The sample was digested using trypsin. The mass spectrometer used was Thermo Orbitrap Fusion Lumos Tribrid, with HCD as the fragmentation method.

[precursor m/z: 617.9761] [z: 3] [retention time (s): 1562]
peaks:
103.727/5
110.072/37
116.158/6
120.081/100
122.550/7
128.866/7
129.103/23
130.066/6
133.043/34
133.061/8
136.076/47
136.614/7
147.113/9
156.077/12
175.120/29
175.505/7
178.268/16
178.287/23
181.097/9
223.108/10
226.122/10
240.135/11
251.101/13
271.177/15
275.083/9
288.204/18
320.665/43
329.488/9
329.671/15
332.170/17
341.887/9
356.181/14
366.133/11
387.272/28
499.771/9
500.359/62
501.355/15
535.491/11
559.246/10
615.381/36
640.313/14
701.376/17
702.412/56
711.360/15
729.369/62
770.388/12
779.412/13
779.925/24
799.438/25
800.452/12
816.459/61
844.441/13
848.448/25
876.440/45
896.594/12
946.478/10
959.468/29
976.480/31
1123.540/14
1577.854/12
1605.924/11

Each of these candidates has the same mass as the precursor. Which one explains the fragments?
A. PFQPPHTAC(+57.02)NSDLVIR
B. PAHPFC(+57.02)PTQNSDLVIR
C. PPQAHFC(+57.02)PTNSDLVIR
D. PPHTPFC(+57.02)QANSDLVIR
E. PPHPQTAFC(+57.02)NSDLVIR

E: PPHPQTAFC(+57.02)NSDLVIR.

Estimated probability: 0.99
Peaks accounted for: 175.120 -> y1+ | 288.204 -> y2+ | 387.272 -> y3+ | 500.359 -> y4+ | 615.381 -> y5+ | 702.412 -> y6+ | 816.459 -> y7+ | 976.480 -> y8+ | 1123.540 -> y9+ | 332.170 -> b3+ | 329.671 -> b6++ | 729.369 -> b7+ | 876.440 -> b8+ | 271.177 -> y2-NH3+ | 799.438 -> y7-NH3+ | 959.468 -> y8-NH3+ | 640.313 -> b6-H2O+ | 320.665 -> b6-H2O++ | 711.360 -> b7-H2O+ | 356.181 -> b7-H2O++ | 701.376 -> a7+ | 848.448 -> a8+ | 275.083 -> internal-C(+57.02)N | 110.072 -> imm. H | 120.081 -> imm. F | 133.043 -> imm. C(cam)